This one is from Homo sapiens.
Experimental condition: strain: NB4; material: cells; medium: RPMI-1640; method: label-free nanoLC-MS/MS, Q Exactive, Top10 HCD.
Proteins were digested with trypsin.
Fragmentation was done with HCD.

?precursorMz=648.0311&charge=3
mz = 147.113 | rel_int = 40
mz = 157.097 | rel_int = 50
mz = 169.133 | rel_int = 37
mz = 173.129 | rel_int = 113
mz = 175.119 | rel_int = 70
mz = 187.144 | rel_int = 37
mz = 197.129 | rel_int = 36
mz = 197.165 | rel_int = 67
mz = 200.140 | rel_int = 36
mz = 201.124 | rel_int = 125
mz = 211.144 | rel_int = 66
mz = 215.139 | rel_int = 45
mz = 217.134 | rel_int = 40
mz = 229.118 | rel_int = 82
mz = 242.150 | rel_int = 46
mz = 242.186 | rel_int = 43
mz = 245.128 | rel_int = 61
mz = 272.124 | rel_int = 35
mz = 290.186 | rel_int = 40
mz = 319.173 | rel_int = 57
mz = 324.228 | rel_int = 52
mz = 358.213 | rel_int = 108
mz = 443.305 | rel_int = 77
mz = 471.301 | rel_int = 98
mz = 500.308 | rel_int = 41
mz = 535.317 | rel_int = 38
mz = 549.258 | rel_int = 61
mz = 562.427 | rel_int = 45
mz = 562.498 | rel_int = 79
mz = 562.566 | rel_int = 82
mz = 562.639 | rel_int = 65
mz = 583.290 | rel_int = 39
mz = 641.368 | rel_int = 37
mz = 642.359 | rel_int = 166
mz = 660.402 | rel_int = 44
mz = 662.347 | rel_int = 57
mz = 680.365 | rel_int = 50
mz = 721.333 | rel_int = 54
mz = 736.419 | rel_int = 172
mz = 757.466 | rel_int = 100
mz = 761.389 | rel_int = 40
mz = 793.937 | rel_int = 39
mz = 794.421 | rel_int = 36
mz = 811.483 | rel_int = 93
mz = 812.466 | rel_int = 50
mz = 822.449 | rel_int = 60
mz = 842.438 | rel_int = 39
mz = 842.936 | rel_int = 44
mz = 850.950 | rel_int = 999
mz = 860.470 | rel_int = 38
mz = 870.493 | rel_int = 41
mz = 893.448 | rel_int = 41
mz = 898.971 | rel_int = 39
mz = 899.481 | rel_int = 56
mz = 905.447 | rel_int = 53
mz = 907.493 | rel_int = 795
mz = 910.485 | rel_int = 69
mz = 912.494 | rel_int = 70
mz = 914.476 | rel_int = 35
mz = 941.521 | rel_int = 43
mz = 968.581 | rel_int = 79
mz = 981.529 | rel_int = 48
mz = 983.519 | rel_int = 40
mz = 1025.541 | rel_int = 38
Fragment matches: [(175.119, "y1"), (187.144, "internal IT-CO"), (197.129, "internal IT-H2O"), (201.124, "internal DL-CO"), (215.139, "internal IT"), (229.118, "internal DL"), (242.186, "b2"), (319.173, "y3"), (549.258, "y5"), (642.359, "parent-NH3+++"), (662.347, "y6"), (736.419, "y13++"), (793.937, "y14++"), (812.466, "b15++"), (822.449, "y15++"), (842.438, "y16-NH3++"), (842.936, "y16-NH3++ iso1"), (850.950, "y16++"), (898.971, "y17-NH3++"), (905.447, "y8"), (907.493, "y17++")]
First choice: KLGGDLLRALNEITESGR
Reliability: very strong
Not ruled out: none close
Modified residues: none
Formula: C82H144N26O28
Calculated monoisotopic mass: 1941.0643 Da
Share of listed intensity explained: 56%
Source protein: Integrin beta-2 (ITGB2, P05107)
Position in protein: 148-165
Order taken from the database: L6-L10, N11-E12, T14-E15, S16-G17